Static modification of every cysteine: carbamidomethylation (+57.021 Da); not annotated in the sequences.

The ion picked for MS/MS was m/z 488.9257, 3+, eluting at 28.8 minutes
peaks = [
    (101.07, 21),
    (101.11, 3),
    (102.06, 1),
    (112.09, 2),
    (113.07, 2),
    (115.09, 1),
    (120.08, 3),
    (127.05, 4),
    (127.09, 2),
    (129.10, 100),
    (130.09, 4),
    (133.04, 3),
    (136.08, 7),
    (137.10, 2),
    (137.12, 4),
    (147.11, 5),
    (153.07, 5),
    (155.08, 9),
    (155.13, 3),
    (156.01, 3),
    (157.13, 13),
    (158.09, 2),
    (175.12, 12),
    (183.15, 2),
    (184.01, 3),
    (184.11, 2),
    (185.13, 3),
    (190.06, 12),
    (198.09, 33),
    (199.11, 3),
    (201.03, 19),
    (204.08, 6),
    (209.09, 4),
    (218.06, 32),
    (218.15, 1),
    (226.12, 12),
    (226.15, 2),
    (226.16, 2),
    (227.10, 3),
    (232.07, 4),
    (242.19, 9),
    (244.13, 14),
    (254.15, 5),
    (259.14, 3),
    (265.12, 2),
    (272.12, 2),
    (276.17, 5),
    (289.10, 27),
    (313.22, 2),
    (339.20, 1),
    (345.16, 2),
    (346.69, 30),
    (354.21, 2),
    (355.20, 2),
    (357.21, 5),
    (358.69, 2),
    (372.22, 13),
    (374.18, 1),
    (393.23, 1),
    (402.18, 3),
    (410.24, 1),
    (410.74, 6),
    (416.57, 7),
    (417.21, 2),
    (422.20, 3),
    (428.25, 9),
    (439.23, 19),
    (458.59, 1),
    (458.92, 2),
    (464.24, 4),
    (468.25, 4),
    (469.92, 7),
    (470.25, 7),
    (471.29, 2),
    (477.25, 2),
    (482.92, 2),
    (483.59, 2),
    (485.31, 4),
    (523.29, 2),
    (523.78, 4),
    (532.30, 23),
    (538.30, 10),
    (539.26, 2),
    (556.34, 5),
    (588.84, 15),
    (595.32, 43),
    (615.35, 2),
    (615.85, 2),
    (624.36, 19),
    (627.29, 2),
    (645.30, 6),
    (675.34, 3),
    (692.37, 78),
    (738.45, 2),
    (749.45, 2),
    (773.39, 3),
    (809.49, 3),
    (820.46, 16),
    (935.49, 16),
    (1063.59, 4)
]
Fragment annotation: 175.12: y1, 276.17: y2, 439.23: y3, 538.30: y4, 595.32: y5, 692.37: y6, 346.69: y6²⁺, 820.46: y7, 410.74: y7²⁺, 935.49: y8, 468.25: y8²⁺, 1063.59: y9, 532.30: y9²⁺, 588.84: y10²⁺, 624.36: y11²⁺, 416.57: y11³⁺, 469.92: y12³⁺, 218.06: b2, 289.10: b3, 402.18: b4, 645.30: b6, 773.39: b7, 158.09: y1-NH3, 259.14: y2-NH3, 422.20: y3-NH3, 675.34: y6-NH3, 523.29: y9-H2O²⁺, 523.78: y9-NH3²⁺, 615.35: y11-H2O²⁺, 615.85: y11-NH3²⁺, 627.29: b6-H2O, 190.06: a2, 374.18: a4, 482.92: precursor-H2O³⁺, 127.09: PG-CO internal, 155.08: PG internal, 157.13: AL-CO internal, 185.13: AL internal, 204.08: CA-CO internal, 226.15: KP internal, 232.07: CA internal, 242.19: LK internal, 244.13: KD internal, 254.15: PGV internal, 265.12: YT internal, 313.22: ALK internal, 345.16: CAL internal, 357.21: LKD internal, 372.22: KDK internal, 417.21: PGVY internal, 428.25: ALKD internal, 485.31: LKDK internal, 101.11: immonium K, 112.09: immonium R-NH3, 133.04: immonium C(cam), 136.08: immonium Y, 470.25: y12³⁺ isotope
First choice: GCALKDKPGVYTR, 0.99
Mods: only the fixed ones
Chemical formula: C63H105N19O19S
Mass error: -0.1 ppm
Explained intensity: 66%
Observed mass: 1463.755 Da

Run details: Organism: Homo sapiens. The study asks how the phosphatase POPX2 influences later stages of cancer metastasis, possibly through angiogenesis. The secretome of POPX2-knockdown and control MDA-MB-231 breast cancer cells was compared by SILAC quantitative proteomics, with three sample sets each split into fractions. Conditions of this sample: strain: MDA-MB-231; material: conditioned medium (secretome); method: SILAC, Q Exactive. Proteins were proteolysed with trypsin. MS2 fragmentation method: HCD.